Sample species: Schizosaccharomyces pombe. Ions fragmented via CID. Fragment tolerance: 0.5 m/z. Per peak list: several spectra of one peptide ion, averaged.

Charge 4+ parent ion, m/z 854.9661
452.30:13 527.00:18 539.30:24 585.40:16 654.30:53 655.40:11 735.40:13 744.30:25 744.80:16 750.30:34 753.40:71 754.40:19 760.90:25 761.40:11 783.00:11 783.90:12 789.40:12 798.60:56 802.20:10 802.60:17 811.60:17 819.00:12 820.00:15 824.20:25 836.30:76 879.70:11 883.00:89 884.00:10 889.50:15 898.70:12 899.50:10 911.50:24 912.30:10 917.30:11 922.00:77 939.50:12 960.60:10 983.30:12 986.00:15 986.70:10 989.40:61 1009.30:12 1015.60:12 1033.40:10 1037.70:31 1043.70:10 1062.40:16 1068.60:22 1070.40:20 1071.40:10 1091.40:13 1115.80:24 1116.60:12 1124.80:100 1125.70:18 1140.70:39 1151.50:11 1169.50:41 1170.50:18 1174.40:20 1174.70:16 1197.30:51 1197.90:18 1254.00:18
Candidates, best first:
1. PPAVSSETSTIVPQQVIVHPLVLLSAVDSYNR	90%
Modifications: none; Formula: C153H250N40O48; Calculated monoisotopic mass: 3415.8351 Da; Residues the ladder does not order: P1-S5, S6-I11, P13-V16, I17-H19, P20-L21, S25-A26, D28-R32
Identified fragments: 654.30 y5; 753.40 y6; 911.50 y8; 898.70 y16(2+); 1124.80 y20(2+); 750.30 y20(3+); 1174.40 y21(2+); 989.40 y27(3+); 1169.50 b12; 811.60 b16(2+); 986.00 b19(2+); 1091.40 b21(2+); 1140.70 b22(2+); 1197.30 b23(2+); 1254.00 b24(2+); 735.40 y6-18; 802.60 b16-18(2+); 452.30 b5 or y3; 539.30 y4 or b6; 655.40 y5 iso1; 754.40 y6 iso1; 1170.50 b12 iso1